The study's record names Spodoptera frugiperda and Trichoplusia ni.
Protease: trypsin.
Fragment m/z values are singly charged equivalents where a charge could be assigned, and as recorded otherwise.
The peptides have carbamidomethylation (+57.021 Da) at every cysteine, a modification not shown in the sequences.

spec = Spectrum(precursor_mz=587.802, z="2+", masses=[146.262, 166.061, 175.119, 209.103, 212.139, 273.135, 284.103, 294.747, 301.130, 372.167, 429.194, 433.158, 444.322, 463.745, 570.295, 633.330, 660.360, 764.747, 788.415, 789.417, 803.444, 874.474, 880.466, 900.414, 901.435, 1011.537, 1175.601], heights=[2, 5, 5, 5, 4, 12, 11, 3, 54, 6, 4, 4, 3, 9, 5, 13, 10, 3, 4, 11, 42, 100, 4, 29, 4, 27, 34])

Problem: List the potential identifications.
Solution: {"YHAGIVSNSAR": "99%"}

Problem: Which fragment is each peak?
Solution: 175.119: y1, 209.103: internal-HA, 273.135: a2, 301.130: b2, 372.167: b3, 429.194: b4, 633.330: y6, 803.444: y8, 874.474: y9, 1011.537: y10